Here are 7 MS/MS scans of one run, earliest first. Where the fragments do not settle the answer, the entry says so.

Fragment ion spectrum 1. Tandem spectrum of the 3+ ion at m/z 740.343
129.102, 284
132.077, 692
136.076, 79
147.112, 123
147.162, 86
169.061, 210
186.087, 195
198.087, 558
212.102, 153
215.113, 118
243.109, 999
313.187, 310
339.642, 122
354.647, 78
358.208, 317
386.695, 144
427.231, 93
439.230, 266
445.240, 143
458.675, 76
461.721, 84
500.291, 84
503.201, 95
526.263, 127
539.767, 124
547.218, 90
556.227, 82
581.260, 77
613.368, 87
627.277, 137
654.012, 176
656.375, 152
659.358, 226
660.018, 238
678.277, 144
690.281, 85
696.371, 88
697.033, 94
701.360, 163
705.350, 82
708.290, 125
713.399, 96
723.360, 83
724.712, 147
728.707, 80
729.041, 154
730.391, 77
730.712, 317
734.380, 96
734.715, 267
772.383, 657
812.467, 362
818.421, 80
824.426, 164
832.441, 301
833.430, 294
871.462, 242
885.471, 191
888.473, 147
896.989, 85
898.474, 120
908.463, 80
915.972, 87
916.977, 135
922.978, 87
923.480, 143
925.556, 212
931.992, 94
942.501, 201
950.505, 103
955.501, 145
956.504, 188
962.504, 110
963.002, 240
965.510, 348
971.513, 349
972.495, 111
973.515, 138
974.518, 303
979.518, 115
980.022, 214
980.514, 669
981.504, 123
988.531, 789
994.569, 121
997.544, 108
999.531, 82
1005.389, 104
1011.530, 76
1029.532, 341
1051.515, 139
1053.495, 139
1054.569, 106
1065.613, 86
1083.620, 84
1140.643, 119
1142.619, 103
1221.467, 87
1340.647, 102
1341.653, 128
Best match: [+57.0215]-SPSM[+15.9949]AQDSGASELLPNGDLEK [30%]
Labelled peaks: 129.102 = y(1)-H2O | 147.112 = y(1) | 386.695 = y(7)^2 | 547.218 = b(5) | 772.383 = y(7) | 885.471 = y(8) | 1005.389 = b(10) | 1221.467 = b(12)

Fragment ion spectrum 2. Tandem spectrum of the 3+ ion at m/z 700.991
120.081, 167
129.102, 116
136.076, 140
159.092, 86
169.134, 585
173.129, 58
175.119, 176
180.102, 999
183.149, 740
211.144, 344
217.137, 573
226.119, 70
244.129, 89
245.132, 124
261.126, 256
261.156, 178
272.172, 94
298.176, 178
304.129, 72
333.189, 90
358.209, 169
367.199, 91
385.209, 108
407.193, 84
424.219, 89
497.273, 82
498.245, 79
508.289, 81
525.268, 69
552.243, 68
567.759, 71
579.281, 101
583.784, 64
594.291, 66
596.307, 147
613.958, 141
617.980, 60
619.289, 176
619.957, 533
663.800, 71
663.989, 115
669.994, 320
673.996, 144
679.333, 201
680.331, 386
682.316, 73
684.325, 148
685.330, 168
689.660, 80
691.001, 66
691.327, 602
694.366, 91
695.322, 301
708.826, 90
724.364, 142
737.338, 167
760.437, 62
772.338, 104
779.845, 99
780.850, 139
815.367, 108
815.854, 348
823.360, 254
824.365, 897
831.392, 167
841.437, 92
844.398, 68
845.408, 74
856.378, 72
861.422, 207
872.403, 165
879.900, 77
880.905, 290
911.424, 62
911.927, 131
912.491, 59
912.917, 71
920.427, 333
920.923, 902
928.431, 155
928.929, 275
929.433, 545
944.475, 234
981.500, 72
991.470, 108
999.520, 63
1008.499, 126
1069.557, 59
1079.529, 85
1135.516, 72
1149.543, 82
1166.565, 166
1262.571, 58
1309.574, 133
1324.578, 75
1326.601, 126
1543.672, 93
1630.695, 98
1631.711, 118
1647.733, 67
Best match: no peptide assigned

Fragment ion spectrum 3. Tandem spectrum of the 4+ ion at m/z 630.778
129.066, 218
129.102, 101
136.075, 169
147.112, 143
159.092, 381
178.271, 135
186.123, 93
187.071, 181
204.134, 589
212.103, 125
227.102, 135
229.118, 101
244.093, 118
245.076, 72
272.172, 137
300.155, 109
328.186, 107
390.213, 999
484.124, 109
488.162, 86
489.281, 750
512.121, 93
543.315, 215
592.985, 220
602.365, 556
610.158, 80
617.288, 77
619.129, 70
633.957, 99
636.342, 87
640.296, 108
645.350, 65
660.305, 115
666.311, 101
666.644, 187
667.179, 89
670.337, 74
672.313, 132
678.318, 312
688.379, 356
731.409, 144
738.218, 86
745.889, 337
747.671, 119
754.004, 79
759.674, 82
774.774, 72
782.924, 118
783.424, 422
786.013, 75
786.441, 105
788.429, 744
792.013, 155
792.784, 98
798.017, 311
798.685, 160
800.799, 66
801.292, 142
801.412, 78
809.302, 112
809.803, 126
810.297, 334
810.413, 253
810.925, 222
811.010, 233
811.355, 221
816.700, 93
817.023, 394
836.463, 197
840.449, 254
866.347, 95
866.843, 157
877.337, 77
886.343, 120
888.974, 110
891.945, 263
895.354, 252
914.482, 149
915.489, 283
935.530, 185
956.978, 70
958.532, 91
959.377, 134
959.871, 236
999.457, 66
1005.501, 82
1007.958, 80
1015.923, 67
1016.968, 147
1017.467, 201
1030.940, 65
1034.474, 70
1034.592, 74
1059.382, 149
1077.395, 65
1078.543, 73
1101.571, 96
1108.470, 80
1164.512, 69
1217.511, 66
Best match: AGDDEPEYEDGRGFGIGELVWGK with an aluminium ion in place of three protons (+23.958 Da); the site is not settled [90%]
Source protein: DNA (cytosine-5)-methyltransferase 3A (DNMT3A, Q9Y6K1) | Position in protein: 277-299
Labelled peaks: 129.066 = b(2) | 129.102 = y(1)-H2O | 136.075 = imm. Y | 147.112 = y(1) | 159.092 = imm. W | 186.123 = y(2)-H2O | 187.071 = internal GE | 204.134 = y(2) | 227.102 = internal EP | 244.093 = b(3) | 245.076 = internal DE | 300.155 = internal IGE | 390.213 = y(3) | 488.162 = b(5) | 489.281 = y(4) | 602.365 = y(5) | 678.318 = y(18)^3 | 688.379 = y(13)^2 | 731.409 = y(6) | 738.218 = b(7) | 745.889 = y(14)^2 | 759.674 = y(20)^3 | 788.429 = y(7) | 798.017 = y(21)^3 | 801.292 = b(15)-H2O^2 | 801.412 = y(15)-H2O^2 | 810.297 = b(15)^2 | 810.413 = y(15)^2 | 817.023 = y(22)^3 | 866.843 = b(16)^2 | 886.343 = b(17)-H2O^2 | 891.945 = y(16)^2 | 895.354 = b(17)^2 | 958.532 = y(9) | 959.871 = b(18)^2 | 1007.958 = y(18)-H2O^2 | 1016.968 = y(18)^2 | 1017.467 = y(18)^2 13C

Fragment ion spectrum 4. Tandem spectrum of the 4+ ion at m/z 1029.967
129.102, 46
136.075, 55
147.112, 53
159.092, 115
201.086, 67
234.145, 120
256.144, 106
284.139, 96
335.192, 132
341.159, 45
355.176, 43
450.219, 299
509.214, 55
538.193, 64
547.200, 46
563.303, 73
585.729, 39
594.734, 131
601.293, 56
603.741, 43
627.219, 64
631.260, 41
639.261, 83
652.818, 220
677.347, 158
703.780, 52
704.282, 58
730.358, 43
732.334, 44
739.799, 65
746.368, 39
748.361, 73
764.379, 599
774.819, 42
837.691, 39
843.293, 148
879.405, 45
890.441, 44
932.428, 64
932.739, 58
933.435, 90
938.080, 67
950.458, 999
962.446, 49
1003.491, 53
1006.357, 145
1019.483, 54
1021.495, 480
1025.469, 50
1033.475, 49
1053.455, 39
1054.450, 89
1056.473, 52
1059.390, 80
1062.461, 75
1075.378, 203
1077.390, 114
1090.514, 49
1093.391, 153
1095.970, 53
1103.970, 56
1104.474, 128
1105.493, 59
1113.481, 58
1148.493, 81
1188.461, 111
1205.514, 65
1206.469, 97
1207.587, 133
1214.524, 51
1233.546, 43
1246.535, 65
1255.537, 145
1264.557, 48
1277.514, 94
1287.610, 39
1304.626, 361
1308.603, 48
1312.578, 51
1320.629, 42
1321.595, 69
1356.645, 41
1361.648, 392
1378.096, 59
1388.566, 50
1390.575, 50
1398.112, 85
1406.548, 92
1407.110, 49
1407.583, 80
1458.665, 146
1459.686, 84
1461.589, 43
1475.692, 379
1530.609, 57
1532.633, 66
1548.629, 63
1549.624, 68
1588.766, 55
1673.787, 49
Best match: [+43.0058]-HM[+15.9949]NADTDYSIAEAAFNKGETAMTINGPWAWSNIDTSK [70%]
Labelled peaks: 129.102 = y(1)-H2O | 136.075 = imm. Y | 147.112 = y(1) | 201.086 = internal AE | 234.145 = y(2) | 256.144 = internal PW-CO | 284.139 = internal PW | 335.192 = y(3) | 341.159 = internal GPW | 355.176 = internal PWA | 450.219 = y(4) | 563.303 = y(5) | 652.818 = y(11)^2 | 677.347 = y(6) | 704.282 = b(12)^2 | 739.799 = b(13)^2 | 746.368 = y(7)-H2O | 764.379 = y(7) | 933.435 = y(8)-NH3 | 950.458 = y(8) | 1003.491 = y(9)-H2O | 1021.495 = y(9) | 1025.469 = p-H2O^4 | 1056.473 = b(29)^3 | 1104.474 = b(20)-H2O^2 | 1113.481 = b(20)^2 | 1205.514 = b(22)-H2O^2 | 1214.524 = b(22)^2 | 1287.610 = y(11)-NH3 | 1304.626 = y(11) | 1312.578 = b(24)-H2O^2 | 1361.648 = y(12) | 1398.112 = b(26)-H2O^2 | 1407.110 = b(26)^2 | 1458.665 = y(13)-NH3 | 1475.692 = y(13) | 1549.624 = b(14) | 1588.766 = y(14)

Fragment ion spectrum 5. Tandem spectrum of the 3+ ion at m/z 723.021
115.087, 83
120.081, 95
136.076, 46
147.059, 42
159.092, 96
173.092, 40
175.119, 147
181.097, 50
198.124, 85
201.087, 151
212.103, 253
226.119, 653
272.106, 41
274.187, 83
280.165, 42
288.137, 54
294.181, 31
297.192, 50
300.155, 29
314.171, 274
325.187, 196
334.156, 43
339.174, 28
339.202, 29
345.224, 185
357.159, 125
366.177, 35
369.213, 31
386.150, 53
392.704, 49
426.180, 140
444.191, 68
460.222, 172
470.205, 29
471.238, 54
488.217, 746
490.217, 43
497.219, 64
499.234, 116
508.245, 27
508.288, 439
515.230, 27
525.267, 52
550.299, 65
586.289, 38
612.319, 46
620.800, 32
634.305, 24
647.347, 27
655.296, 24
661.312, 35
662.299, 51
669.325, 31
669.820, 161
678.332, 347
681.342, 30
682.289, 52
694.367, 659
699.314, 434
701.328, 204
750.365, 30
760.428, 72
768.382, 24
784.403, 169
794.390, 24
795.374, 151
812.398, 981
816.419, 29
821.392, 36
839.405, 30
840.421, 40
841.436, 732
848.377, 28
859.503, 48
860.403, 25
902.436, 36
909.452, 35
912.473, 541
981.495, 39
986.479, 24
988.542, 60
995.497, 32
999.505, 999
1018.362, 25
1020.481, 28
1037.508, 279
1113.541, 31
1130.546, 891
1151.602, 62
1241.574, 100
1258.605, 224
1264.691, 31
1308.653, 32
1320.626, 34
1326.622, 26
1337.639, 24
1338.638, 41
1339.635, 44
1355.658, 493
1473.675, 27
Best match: GEIM[+57.0215]PNIPQMSAFWYAVR [70%]
Labelled peaks: 120.081 = imm. F | 136.076 = imm. Y | 159.092 = imm. W | 175.119 = y(1) | 198.124 = internal PQ-CO | 212.103 = internal PN | 226.119 = internal PQ | 274.187 = y(2) | 300.155 = b(3) | 325.187 = internal PNI | 334.156 = internal FW | 339.174 = y(5)-NH3^2 | 339.202 = internal IPQ | 345.224 = y(3) | 357.159 = internal PQM | 444.191 = internal PQMS | 460.222 = a(4) | 470.205 = b(4)-H2O | 488.217 = b(4) | 497.219 = internal FWY | 508.288 = y(4) | 515.230 = internal PQMSA | 550.299 = internal PNIPQ | 620.800 = y(10)-H2O^2 | 662.299 = internal PQMSAF | 669.325 = y(11)-H2O^2 | 669.820 = y(11)-NH3^2 | 678.332 = y(11)^2 | 681.342 = internal PNIPQM | 682.289 = b(6)-NH3 | 694.367 = y(5) | 699.314 = b(6) | 784.403 = a(7) | 794.390 = b(7)-H2O | 795.374 = b(7)-NH3 | 812.398 = b(7) | 840.421 = y(14)^2 | 841.436 = y(6) | 909.452 = b(8) | 912.473 = y(7) | 981.495 = y(8)-H2O | 999.505 = y(8) | 1020.481 = b(9)-NH3 | 1037.508 = b(9) | 1130.546 = y(9) | 1241.574 = y(10)-NH3 | 1258.605 = y(10) | 1326.622 = b(12) | 1337.639 = y(11)-H2O | 1338.638 = y(11)-NH3 | 1339.635 = y(11)-NH3 13C | 1355.658 = y(11) | 1473.675 = b(13)

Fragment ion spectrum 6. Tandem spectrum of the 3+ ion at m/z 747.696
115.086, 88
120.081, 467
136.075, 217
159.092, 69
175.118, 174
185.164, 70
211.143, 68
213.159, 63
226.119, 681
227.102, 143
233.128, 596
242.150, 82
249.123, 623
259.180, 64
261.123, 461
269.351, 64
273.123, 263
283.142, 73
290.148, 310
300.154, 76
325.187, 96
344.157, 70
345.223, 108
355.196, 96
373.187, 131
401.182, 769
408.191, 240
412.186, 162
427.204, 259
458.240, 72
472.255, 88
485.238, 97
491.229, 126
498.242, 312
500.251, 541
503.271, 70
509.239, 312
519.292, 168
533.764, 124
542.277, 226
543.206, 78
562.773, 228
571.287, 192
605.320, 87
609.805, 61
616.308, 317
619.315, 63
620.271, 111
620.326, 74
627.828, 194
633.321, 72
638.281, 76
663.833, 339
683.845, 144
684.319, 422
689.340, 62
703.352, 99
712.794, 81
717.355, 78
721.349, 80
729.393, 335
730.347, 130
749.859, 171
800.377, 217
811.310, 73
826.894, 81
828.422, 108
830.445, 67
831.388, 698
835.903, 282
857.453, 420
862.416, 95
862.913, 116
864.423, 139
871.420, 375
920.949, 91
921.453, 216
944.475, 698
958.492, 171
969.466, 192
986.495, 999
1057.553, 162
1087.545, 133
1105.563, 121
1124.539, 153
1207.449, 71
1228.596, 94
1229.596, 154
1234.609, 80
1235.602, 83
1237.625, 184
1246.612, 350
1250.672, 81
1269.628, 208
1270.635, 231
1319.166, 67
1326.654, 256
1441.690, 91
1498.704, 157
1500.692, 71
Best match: [+27.9949]-FPQVAATGDGPDIIFWAHDR [85%]
Modifications: formylation on the N-terminus | Molecular formula: C103H145N27O30 | Calculated monoisotopic mass: 2240.0651 Da | Backbone bonds with an ion: 18 of 19 | Source protein: Maltose/maltodextrin-binding periplasmic protein (malE, P0AEX9) | Position in protein: 73-92 | Order taken from the database: P11-D12
Labelled peaks: 120.081 = imm. F | 159.092 = imm. W | 175.118 = y(1) | 226.119 = internal PQ | 242.150 = internal VAA | 273.123 = b(2) | 290.148 = y(2) | 325.187 = internal PQV | 373.187 = a(3) | 401.182 = b(3) | 427.204 = y(3) | 472.255 = a(4) | 498.242 = y(4) | 500.251 = b(4) | 571.287 = b(5) | 663.833 = y(11)^2 | 684.319 = y(5) | 689.340 = y(19)^3 | 721.349 = y(12)^2 | 749.859 = y(13)^2 | 800.377 = y(14)^2 | 826.894 = y(15)-H2O^2 | 831.388 = y(6) | 835.903 = y(15)^2 | 862.416 = y(16)-H2O^2 | 862.913 = y(16)-NH3^2 | 871.420 = y(16)^2 | 920.949 = y(17)^2 | 944.475 = y(7) | 1057.553 = y(8) | 1269.628 = y(10) | 1270.635 = y(10) 13C | 1326.654 = y(11) | 1441.690 = y(12) | 1498.704 = y(13)

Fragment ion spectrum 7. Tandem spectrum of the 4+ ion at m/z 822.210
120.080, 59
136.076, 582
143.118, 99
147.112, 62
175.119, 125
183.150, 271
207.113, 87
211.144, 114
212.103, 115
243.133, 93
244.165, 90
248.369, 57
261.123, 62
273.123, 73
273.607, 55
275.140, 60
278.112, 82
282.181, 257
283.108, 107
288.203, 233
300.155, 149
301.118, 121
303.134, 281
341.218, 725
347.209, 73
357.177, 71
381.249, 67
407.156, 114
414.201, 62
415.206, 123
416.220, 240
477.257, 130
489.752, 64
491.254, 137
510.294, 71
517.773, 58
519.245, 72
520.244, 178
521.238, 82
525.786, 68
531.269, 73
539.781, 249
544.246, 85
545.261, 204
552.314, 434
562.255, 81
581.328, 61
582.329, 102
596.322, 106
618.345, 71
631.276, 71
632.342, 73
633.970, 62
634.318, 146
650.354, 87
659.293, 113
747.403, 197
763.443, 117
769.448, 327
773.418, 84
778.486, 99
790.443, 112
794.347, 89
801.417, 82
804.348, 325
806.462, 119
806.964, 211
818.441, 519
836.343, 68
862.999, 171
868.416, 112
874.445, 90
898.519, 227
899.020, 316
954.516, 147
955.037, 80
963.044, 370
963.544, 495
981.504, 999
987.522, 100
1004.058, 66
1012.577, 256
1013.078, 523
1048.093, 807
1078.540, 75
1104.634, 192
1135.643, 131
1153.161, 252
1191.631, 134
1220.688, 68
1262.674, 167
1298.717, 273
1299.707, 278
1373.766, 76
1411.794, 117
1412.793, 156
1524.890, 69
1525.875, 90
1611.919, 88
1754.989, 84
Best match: YNGK[+58.0055]LIAYPIAVEALSLIYNKDLLPNPPK [70%]
Labelled peaks: 136.076 = imm. Y | 147.112 = y(1) | 183.150 = internal PI-CO | 211.144 = internal PI | 212.103 = internal PN | 244.165 = y(2) | 261.123 = b(4)^2 | 278.112 = b(2) | 282.181 = internal PIA | 300.155 = internal AVE | 341.218 = y(3) | 381.249 = internal PIAV | 491.254 = b(8)^2 | 510.294 = internal PIAVE | 521.238 = b(4) | 531.269 = b(9)-NH3^2 | 539.781 = b(9)^2 | 552.314 = y(5) | 581.328 = internal PIAVEA | 596.322 = b(10)^2 | 634.318 = b(5) | 747.403 = b(6) | 778.486 = y(7) | 790.443 = a(7) | 801.417 = b(7)-NH3 | 806.462 = y(14)^2 | 806.964 = y(14)^2 13C | 818.441 = b(7) | 862.999 = y(15)^2 | 898.519 = y(16)^2 | 899.020 = y(16)^2 13C | 954.516 = y(17)-NH3^2 | 963.044 = y(17)^2 | 963.544 = y(17)^2 13C | 981.504 = b(8) | 1004.058 = y(18)-NH3^2 | 1012.577 = y(18)^2 | 1013.078 = y(18)^2 13C | 1048.093 = y(19)^2 | 1104.634 = y(20)^2 | 1135.643 = y(10) | 1153.161 = y(21)^2 | 1191.631 = b(10) | 1262.674 = b(11) | 1298.717 = y(11) | 1411.794 = y(12) | 1412.793 = y(12) 13C | 1524.890 = y(13) | 1611.919 = y(14)

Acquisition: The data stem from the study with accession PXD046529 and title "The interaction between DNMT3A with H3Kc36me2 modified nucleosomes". The sample is from Homo sapiens. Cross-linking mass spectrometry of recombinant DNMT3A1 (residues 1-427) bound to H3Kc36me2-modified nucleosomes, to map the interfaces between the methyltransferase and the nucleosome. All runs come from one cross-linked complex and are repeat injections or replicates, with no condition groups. The peptides result from digestion with trypsin. The data come from Orbitrap Fusion Lumos.